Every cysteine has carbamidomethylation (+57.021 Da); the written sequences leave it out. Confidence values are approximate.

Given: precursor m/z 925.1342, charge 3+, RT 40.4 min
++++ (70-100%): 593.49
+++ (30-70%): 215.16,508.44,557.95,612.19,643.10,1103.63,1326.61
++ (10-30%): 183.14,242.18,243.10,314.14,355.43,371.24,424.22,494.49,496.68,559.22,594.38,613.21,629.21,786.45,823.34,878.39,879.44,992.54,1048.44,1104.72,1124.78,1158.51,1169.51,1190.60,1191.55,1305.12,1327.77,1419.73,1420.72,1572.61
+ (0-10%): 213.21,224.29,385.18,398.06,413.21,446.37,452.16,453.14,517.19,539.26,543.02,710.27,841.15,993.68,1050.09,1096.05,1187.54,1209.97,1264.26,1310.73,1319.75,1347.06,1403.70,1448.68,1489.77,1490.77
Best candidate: unidentified
Neutral mass: 2772.381 Da

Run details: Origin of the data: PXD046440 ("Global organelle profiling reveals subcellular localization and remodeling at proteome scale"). Organisms in this study: Homo sapiens and Human coronavirus OC43. The sample: strain: HEK293; material: cells. For digestion, trypsin was used. The instrument in this experiment was Orbitrap Fusion Lumos; ions were fragmented by HCD. Fragment masses are of low resolution, good to about 0.5 m/z.